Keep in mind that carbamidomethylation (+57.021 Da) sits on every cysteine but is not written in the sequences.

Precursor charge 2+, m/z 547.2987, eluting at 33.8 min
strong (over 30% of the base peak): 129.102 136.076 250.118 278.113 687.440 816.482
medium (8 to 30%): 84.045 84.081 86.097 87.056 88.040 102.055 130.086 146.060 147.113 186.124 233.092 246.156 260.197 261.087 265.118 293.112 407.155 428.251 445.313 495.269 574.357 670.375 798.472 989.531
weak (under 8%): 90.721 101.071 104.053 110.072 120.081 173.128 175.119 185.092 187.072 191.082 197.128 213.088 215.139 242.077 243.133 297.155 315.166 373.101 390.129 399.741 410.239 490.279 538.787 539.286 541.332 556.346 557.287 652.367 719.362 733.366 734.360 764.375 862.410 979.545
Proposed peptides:
#1 NYELEGKIK (confidence 0.99)
Neutral mass: 1092.583 Da | Residues the ladder does not order: G6-K7
Fragment ions:
| m/z | ion |
|---|---|
| 250.12 | a2 |
| 816.48 | y7 |
| 136.08 | immonium Y |
| 687.44 | y6 |
| 129.10 | y1-H2O |
| 278.11 | b2 |
| 445.31 | y4 |
| 102.06 | immonium E |
| 407.16 | b3 |
| 574.36 | y5 |
| 86.10 | immonium L/I |
| 186.12 | int GK |
| 798.47 | y7-H2O |
| 84.08 | immonium K-NH3 |
| 147.11 | y1 |
| 261.09 | b2-NH3 |
| 130.09 | y1-NH3 |
| 84.05 | immonium E-H2O |
| 260.20 | y2 |
| 87.06 | a1 |
| 428.25 | int LEGK |
| 293.11 | int YE |
| 265.12 | int YE-CO |
| 490.28 | y8²⁺ |
| 315.17 | int EGK |
| 390.13 | b3-NH3 |
| 539.29 | prec-NH3²⁺ iso1 |
| 538.79 | prec-NH3²⁺ |
| 556.35 | y5-H2O |
| 297.16 | int EGK-H2O |
| 215.14 | int EL-CO |
| 979.55 | y8 |
| 243.13 | int EL |
| 399.74 | y7-H2O²⁺ |
| 187.07 | int EG |

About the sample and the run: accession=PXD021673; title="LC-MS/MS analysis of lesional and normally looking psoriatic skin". Species sampled: Homo sapiens. Sample details: material: healthy skin; clinical group: healthy volunteer. The digestion used trypsin. Spectra were acquired by HCD fragmentation; the instrument was Q Exactive.